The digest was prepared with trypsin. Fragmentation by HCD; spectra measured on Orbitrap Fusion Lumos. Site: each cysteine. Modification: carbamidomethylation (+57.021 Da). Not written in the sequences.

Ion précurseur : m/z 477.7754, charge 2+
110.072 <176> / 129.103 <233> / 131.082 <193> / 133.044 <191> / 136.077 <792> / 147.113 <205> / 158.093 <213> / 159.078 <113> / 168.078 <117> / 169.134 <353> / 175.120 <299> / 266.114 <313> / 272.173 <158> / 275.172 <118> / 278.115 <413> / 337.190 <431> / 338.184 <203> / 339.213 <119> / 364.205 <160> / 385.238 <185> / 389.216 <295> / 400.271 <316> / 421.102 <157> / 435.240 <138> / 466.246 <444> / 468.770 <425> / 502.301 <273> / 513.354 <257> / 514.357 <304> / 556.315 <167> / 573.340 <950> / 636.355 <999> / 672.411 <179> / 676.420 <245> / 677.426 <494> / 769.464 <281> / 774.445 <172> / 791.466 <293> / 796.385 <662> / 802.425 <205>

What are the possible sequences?
QGPVALNQK (confidence 99%)

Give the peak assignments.
147.113 -> y1; 275.172 -> y2; 389.216 -> y3; 502.301 -> y4; 573.340 -> y5; 672.411 -> y6; 769.464 -> y7; 385.238 -> y7(2+); 129.103 -> y1-H2O; 556.315 -> y5-NH3; 168.078 -> b2-H2O; 266.114 -> b3-NH3; 364.205 -> b4-H2O; 435.240 -> b5-H2O; 158.093 -> a2; 468.770 -> parent-H2O(2+)

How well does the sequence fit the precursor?
The calculated value is m/z 477.7720, and the resulting error is +7.1 ppm.